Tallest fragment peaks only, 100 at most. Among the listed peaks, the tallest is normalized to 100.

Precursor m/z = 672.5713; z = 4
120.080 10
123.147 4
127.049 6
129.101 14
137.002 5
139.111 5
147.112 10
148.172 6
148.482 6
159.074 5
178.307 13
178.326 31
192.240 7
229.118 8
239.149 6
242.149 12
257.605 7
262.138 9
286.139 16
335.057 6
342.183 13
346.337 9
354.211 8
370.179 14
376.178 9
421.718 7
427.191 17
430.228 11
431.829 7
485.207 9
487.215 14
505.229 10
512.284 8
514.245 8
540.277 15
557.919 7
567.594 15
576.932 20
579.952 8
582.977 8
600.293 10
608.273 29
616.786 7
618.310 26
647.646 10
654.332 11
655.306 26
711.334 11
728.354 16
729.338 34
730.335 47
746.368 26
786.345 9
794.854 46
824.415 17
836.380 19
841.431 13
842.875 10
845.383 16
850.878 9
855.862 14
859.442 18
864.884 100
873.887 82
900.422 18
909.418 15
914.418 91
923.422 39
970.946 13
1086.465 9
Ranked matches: unidentified
Measured neutral mass: 2686.256 Da

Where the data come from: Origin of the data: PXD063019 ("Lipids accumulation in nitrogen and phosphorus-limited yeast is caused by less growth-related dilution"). The study's record names Yarrowia lipolytica and Rhodotorula toruloides. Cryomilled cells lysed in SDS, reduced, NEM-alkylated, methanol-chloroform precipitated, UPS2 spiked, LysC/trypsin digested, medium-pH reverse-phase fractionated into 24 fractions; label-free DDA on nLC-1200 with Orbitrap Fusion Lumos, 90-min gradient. Conditions of this sample: strain: IFO0880; material: cells; method: label-free data-dependent acquisition, Orbitrap Fusion Lumos. Protease for the digest: trypsin. Peptides were fragmented with HCD.